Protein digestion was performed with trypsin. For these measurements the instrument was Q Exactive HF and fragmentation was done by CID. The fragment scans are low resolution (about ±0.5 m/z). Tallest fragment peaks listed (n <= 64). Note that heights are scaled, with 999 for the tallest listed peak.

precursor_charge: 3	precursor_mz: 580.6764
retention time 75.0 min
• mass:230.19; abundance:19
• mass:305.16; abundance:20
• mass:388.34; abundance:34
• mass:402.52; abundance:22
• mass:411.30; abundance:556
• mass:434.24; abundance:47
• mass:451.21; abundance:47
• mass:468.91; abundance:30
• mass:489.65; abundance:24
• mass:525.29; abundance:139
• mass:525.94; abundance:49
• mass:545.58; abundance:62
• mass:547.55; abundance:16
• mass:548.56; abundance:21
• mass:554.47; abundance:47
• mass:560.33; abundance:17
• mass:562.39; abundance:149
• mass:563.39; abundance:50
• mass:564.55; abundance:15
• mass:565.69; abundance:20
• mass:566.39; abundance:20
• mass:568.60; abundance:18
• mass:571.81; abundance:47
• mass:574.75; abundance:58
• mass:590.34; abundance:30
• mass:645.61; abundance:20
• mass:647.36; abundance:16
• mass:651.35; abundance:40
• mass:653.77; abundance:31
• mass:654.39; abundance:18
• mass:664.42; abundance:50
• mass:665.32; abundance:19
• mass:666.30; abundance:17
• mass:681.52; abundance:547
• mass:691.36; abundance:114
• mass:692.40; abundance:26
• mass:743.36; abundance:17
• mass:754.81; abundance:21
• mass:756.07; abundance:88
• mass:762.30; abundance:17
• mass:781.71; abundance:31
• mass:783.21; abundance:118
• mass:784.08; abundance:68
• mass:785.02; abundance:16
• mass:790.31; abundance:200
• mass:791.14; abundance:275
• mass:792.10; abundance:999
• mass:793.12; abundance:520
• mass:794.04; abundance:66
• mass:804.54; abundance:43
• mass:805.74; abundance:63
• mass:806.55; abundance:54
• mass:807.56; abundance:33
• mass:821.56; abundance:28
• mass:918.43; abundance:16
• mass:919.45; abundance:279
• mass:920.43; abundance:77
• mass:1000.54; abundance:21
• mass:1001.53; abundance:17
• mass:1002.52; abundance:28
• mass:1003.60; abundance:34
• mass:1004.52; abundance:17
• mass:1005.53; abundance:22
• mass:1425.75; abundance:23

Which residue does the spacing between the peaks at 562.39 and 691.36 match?
Taking the difference yields 128.97, in agreement with glutamate (E), residue mass 129.04.

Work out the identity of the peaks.
y4++ (411.30) | b1 (434.24) | b5-H2O++ (451.21) | y5++ (468.91) | y6++ (525.29) | b2 (562.39) | b2 isotope (563.39) | precursor-H2O+++ (574.75) | y8++ (653.77) | b3 (691.36) | b3 isotope (692.40) | b8++ (783.21) | y4 (821.56) | b5 (919.45) | b5 isotope (920.43) | b6-H2O (1002.52)

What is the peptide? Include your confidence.
  [+304.2071]-EQELDTLK[+304.2071]R: 99%

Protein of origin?
DNA topoisomerase 2-alpha (TOP2A, P11388), residues 1152 to 1160.

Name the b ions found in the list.
b1, b2, b3, b5 and b8.